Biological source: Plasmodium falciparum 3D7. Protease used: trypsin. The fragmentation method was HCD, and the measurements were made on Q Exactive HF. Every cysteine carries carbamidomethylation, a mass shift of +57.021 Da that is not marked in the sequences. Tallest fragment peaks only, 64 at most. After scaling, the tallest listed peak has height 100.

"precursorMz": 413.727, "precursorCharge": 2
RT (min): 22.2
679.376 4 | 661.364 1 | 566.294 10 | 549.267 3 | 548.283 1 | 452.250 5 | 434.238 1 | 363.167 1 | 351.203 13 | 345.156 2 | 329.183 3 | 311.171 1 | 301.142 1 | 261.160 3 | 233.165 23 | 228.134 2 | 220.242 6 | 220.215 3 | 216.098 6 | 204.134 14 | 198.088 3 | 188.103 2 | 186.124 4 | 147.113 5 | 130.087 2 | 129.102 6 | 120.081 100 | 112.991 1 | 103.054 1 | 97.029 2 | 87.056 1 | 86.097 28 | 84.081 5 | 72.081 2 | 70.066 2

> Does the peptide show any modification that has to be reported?
None to report.

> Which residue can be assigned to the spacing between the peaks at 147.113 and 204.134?
The residue matching the gap of 57.021 is glycine (G), residue mass 57.021.

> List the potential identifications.
FLNTFGK (99%)

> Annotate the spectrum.
120.081 = immonium F; 86.097 = immonium L/I; 233.165 = a2; 204.134 = y2; 351.203 = y3; 566.294 = y5; 129.102 = y1-H2O; 216.098 = internal NT; 147.113 = y1; 452.250 = y4; 84.081 = immonium K-NH3; 679.376 = y6; 186.124 = y2-H2O; 549.267 = y5-NH3; 261.160 = b2; 198.088 = internal NT-H2O; 329.183 = internal LNT; 188.103 = internal NT-CO; 228.134 = internal LN; 345.156 = internal NTF-H2O; 130.087 = y1-NH3; 311.171 = internal LNT-H2O; 363.167 = internal NTF; 87.056 = immonium N; 661.364 = y6-H2O; 434.238 = y4-H2O; 548.283 = y5-H2O

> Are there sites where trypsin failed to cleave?
No, none.

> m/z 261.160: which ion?
m/z 261.160 is b2: the first 2 residues (FL), charge 1+.